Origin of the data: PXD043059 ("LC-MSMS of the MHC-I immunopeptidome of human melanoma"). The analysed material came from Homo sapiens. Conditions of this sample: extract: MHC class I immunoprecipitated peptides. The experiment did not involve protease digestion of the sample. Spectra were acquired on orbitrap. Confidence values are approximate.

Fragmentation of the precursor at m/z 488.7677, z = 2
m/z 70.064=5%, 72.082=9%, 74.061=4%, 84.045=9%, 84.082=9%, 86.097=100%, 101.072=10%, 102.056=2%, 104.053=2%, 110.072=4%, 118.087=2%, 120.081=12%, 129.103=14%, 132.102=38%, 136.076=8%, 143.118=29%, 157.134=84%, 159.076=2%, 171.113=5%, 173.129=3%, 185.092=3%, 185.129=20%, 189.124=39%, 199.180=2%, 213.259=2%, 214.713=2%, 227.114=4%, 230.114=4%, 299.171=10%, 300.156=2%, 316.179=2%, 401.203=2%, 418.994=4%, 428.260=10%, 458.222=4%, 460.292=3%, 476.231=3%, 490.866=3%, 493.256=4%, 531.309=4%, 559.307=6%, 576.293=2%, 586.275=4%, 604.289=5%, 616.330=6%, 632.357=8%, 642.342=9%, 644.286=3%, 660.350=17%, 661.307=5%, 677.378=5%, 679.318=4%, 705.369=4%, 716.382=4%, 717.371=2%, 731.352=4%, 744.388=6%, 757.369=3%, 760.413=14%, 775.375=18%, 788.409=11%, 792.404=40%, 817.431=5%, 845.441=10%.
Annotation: 132.102: y1 +L; 189.124: y2 +G; 705.369: y6; 792.404: y7 +S; 185.129: b2 +AL; 428.260: b4 +SR; 559.307: b5 +M; 660.350: b6 +T; 788.409: b7 +Q; 845.441: b8 +G; 171.113: y2-H2O; 299.171: y3-H2O; 300.156: y3-NH3; 401.203: y4-NH3; 775.375: y7-NH3; 642.342: b6-H2O; 157.134: a2; 531.309: a5; 632.357: a6; 760.413: a7; 230.114: int. TQ; 476.231: int. SRMT; 74.061: Imm-T; 84.045: Imm-Q-NH3; 86.097: Imm-L/I; 101.072: Imm-Q; 104.053: Imm-M
Call: ALSRMTQGL
Confidence: 99%
Modified residues: none | Chemical formula: C40H73N13O13S | Monoisotopic mass: 975.5172 Da | Intensity explained: 72% | Backbone bonds with an ion: 7 of 8 | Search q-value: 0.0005 | Organism: Homo sapiens | Neutral mass: 975.521 Da | Order not fixed by the main ion series: A1-L2